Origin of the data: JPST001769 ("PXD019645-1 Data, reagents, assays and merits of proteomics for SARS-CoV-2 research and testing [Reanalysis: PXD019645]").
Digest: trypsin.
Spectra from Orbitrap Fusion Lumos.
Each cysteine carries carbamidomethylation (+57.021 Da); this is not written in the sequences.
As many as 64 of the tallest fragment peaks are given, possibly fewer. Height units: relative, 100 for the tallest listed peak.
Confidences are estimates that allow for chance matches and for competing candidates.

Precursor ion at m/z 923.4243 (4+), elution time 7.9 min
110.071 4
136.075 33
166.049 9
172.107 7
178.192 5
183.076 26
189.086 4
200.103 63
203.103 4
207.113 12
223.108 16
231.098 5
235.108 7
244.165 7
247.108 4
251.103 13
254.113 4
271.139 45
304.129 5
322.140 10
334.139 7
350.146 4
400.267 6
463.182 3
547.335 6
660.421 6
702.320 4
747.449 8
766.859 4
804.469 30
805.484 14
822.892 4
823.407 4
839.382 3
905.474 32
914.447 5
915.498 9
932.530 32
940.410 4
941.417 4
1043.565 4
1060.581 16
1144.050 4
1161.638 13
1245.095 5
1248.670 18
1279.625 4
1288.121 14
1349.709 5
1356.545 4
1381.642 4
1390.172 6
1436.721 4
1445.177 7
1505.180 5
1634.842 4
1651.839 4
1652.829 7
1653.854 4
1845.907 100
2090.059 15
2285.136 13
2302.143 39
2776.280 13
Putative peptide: AQAYSYTESDSGEPDHTTVTNSTSTQQGSLFRPK (prob. 0.99)
Molecular formula: C155H236N44O61 | Monoisotopic mass: 3689.6718 Da | Explained intensity: 63% | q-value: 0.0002 | Neutral mass: 3689.668 Da | Residues the ladder does not order: A1-Q2, Y4-D10, S11-E13, P14-D15, H16-V19, T20-S22, P33-K34
Labelled peaks: y2 = 244.165 | y3 = 400.267 | y4 = 547.335 | y5 = 660.421 | y6 = 747.449 | y7 = 804.469 | y8 = 932.530 | y9 = 1060.581 | y10 = 1161.638 | y11 = 1248.670 | y12 = 1349.709 | y15 = 1651.839 | y19 = 2090.059 | y21 = 2302.143 | y24++ = 1288.121 | b2 = 200.103 | b3 = 271.139 | y8-NH3 = 915.498 | y9-NH3 = 1043.565 | b2-NH3 = 183.076 | b3-NH3 = 254.113 | a2 = 172.107 | int(ST) = 189.086 | int(TT) = 203.103 | int(AY-CO) = 207.113 | int(YS-CO) = 223.108 | int(TE) = 231.098 | int(AY) = 235.108 | int(YS) = 251.103 | int(AYS-H2O) = 304.129 | int(AYS) = 322.140 | int(PDH) = 350.146 | H immonium = 110.071 | Y immonium = 136.075